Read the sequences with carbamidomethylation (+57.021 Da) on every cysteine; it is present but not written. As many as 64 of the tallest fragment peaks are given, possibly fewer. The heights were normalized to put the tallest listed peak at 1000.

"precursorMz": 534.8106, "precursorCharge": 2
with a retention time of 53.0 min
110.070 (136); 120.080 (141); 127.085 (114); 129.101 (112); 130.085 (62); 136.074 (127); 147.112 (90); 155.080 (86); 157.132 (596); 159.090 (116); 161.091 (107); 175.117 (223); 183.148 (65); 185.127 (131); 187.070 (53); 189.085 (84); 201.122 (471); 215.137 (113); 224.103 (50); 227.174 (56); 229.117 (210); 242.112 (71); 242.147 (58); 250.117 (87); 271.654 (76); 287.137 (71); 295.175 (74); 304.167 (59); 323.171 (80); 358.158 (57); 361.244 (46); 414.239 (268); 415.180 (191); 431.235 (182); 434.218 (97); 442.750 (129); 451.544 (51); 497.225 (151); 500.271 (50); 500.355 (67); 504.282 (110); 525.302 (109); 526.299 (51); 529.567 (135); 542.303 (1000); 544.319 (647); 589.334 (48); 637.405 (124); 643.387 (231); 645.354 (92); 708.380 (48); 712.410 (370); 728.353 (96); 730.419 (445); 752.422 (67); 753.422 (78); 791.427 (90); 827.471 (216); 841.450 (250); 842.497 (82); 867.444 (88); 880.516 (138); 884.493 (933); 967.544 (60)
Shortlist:
#1 AIGPSVLNAAR 0.99
PTMs: none
Matched intensity: 47%
Bonds covered: 8 of 10
From protein: Isoleucine--tRNA ligase, mitochondrial (IARS2, Q9NSE4)
Location: 710-720
Taxon: Homo sapiens
Neutral mass: 1067.607 Da
Stretches of unproven order: A1-I2
Fragment assignments:
* 127.085 = int. GP-CO
* 155.080 = int. GP
* 157.132 = a2
* 175.117 = y1
* 185.127 = b2
* 224.103 = int. GPS-H2O
* 242.112 = int. GPS
* 242.147 = b3
* 414.239 = y8++
* 431.235 = y4
* 442.750 = y9++
* 525.302 = b6
* 526.299 = p-NH3++
* 544.319 = y5
* 643.387 = y6
* 712.410 = y7-H2O
* 730.419 = y7
* 752.422 = b8
* 827.471 = y8
* 884.493 = y9

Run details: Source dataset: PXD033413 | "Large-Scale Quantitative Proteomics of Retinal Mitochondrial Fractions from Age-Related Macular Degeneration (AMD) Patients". The sample was taken from Homo sapiens. Recorded for this sample: material: retinal pigment epithelium, organelle-enriched fraction; clinical group: early AMD (Minnesota Grading System stage 2). The peptides come from proteins digested with trypsin. Data acquired on Orbitrap Fusion Lumos.